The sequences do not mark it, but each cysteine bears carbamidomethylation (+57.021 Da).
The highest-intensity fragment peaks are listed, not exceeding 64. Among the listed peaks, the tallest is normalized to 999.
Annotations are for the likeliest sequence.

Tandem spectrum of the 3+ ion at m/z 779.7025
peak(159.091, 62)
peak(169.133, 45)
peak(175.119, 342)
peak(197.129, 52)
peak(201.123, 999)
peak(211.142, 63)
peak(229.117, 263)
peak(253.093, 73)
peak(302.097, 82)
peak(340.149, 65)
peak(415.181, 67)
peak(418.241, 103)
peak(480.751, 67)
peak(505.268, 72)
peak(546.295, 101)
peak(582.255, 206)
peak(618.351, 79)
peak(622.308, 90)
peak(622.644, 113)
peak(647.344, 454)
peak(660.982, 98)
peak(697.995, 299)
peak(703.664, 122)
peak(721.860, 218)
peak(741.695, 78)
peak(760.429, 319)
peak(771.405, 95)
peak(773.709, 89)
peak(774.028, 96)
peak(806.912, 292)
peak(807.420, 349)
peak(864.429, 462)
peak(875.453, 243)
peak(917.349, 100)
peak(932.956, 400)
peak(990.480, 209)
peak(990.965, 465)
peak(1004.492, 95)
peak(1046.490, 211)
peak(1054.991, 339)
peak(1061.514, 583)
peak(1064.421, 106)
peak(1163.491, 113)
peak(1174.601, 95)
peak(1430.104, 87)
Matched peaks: no assignments
Possible identities: none found

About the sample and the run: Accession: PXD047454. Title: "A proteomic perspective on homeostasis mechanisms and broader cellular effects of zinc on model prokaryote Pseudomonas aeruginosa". Sample organism: Pseudomonas aeruginosa PAO1. Sample details: material: cells; medium: M9 minimal medium; time: 16 h (mid-log phase). Cleavage enzyme: trypsin. Run on Q Exactive.